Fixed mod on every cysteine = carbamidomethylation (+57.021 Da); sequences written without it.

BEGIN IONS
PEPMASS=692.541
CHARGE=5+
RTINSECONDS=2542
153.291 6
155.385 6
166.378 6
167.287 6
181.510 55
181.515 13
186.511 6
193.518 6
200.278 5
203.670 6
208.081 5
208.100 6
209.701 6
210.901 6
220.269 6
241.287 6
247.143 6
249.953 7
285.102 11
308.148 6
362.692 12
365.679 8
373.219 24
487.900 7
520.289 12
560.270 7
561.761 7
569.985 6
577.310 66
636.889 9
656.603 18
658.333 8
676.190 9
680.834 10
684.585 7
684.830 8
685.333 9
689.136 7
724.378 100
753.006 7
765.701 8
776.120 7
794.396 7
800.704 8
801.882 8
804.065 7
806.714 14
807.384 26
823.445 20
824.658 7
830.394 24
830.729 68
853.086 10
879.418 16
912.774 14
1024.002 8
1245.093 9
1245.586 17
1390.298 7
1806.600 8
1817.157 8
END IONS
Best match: M[Oxidation]HAPPKPDDIPVM[Oxidation]ETSKLPDADAFVFGFPTR
Reliability: very likely, 90%
Other contenders: none found
Mods: oxidation on M1 and oxidation on M13
Calculated mass: 3457.6686 Da
Share of listed intensity explained: 49%
Cleavages seen: 9 of 30
Source protein: NAD(P)H dehydrogenase (quinone) (CHLRE_10g456000v5, A8I0H0)
Position in protein: 128-158
Taxon: Chlamydomonas reinhardtii
Order taken from the database: M1-H2, A3-M13, E14-D22, P29-R31
Annotated peaks: y(3) 373.219, y(4) 520.289, y(5) 577.310, y(6) 724.378, y(6)++ 362.692, y(7) 823.445, b(2) 285.102, b(13)+++ 487.900, b(22)+++ 806.714, b(23)++ 1245.093, b(23)+++ 830.394, b(24)+++ 879.418, p-NH3^5 689.136, b(23)+++ isotope 830.729, b(23)++ isotope 1245.586

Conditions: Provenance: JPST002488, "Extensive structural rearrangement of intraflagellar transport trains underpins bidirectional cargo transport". Sample source (organism): Chlamydomonas reinhardtii. Experimental condition: strain: CC-4422 (dhc1b-3, mt+); genotype: dhc1b-3 temperature-sensitive dynein-2 heavy chain mutant; material: cilia; treatment: 34 °C for 10 hours, in situ DSSO cross-linking; medium: Tris-acetate-phosphate (TAP); extract: DSSO cross-linked peptides, size exclusion chromatography fraction; fraction: SEC A4. Protease: trypsin. Acquisition was done on Orbitrap Eclipse.